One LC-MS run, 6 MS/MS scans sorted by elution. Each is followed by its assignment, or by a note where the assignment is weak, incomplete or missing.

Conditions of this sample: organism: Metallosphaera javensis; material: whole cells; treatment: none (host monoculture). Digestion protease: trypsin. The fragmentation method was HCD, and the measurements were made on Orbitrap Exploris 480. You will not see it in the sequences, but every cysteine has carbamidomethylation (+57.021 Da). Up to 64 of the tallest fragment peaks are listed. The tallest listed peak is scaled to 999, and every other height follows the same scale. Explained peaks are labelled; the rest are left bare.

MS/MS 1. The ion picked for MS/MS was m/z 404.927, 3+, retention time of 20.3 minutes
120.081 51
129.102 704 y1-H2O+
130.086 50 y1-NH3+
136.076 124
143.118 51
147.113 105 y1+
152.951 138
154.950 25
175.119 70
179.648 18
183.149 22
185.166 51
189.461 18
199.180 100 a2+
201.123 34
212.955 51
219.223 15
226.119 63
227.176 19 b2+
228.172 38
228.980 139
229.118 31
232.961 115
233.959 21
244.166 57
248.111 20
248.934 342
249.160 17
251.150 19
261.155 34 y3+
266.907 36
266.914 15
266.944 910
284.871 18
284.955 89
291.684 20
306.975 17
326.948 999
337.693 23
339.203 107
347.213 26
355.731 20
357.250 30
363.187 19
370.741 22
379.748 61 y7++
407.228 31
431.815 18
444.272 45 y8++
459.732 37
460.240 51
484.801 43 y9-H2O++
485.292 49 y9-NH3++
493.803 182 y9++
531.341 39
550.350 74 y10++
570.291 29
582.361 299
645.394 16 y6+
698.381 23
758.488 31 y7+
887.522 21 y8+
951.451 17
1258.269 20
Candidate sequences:
#1 IIVEIK(me)NKGGK - 25%
#2 IIVEIKNK(me)GGK - 15%
Positional isomers that this scan does not fully resolve.

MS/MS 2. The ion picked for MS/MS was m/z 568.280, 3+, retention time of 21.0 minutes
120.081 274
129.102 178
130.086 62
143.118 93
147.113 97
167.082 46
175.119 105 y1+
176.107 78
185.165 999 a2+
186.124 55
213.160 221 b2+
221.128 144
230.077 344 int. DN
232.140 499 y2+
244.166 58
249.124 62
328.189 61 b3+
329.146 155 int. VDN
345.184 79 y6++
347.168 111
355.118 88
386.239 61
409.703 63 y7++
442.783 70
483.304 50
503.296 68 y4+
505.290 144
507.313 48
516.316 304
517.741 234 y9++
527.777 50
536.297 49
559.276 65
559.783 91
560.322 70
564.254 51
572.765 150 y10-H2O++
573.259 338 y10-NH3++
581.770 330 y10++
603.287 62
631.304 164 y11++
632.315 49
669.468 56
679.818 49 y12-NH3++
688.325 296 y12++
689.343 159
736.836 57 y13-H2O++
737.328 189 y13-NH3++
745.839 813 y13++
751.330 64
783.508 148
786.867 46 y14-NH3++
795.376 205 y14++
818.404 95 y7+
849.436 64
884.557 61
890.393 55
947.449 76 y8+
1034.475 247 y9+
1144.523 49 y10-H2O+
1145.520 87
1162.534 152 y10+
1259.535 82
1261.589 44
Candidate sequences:
#1 LVDNVQSEEGEK(me)EGR - 65%
#2 LVDNVQSEEGEKE(me)GR - 20%
Positional isomers that this scan does not fully resolve.

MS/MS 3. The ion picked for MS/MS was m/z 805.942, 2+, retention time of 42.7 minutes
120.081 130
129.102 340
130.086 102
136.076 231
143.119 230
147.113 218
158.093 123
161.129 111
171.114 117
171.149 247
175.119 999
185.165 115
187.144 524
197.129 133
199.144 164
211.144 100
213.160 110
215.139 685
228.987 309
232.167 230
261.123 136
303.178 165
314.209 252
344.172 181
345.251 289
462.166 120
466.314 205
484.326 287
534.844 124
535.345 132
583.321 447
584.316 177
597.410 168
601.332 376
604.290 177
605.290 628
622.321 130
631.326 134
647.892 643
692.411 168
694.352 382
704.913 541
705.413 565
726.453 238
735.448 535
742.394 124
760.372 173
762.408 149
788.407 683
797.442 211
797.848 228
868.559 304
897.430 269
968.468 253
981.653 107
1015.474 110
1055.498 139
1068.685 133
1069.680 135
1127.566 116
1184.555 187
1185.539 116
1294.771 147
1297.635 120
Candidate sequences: no confident match

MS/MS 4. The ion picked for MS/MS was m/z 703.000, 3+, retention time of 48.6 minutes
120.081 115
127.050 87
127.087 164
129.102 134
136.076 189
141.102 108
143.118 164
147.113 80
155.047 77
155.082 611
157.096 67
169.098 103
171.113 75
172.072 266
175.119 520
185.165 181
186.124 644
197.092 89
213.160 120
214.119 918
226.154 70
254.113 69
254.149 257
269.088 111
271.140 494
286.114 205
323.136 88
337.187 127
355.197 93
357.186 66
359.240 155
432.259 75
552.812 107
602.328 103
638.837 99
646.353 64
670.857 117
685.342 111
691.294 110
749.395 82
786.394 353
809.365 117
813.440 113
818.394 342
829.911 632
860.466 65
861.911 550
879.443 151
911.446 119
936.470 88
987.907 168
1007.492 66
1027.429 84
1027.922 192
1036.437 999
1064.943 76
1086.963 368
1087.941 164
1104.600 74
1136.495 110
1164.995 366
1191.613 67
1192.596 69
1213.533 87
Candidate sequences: unassigned

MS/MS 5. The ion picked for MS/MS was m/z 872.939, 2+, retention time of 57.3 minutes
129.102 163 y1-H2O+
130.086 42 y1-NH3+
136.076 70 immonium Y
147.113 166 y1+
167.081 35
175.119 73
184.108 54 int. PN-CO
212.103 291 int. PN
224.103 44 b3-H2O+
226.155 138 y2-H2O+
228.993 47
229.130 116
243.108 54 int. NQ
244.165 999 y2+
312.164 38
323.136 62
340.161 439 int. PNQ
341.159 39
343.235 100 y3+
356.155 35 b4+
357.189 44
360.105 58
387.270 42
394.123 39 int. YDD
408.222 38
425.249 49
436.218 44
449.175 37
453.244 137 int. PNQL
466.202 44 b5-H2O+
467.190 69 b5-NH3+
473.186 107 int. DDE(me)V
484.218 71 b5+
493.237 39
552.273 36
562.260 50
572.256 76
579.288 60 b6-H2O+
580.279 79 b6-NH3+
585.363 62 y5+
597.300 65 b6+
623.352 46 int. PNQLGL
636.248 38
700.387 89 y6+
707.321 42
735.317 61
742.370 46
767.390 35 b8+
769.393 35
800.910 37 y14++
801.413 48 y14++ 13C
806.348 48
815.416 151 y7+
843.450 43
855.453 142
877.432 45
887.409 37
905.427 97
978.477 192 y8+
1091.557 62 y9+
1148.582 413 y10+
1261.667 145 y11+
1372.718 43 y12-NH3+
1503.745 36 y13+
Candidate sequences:
#1 GSPNQLGLYDDE(me)VVPK - 80%
#2 GSPNQLGLYDD(me)EVVPK - 10%
Positional isomers that this scan does not fully resolve.

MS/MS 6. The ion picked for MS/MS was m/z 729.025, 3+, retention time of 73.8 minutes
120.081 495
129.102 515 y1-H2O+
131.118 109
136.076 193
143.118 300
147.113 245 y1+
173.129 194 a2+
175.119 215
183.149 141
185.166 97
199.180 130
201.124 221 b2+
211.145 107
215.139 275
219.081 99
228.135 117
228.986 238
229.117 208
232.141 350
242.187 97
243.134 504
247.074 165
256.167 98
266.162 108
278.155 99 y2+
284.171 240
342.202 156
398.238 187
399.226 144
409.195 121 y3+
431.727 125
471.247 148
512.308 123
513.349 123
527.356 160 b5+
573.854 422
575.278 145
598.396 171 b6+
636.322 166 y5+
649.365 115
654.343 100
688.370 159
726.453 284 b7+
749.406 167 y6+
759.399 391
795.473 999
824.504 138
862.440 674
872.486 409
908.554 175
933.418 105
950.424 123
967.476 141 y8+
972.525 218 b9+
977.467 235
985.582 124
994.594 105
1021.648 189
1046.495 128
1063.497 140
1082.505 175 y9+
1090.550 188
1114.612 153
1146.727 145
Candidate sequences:
#1 TVK(me)ALAQMDMDSMINLMMK - 85%
Theoretical neutral mass: 2184.0485 Da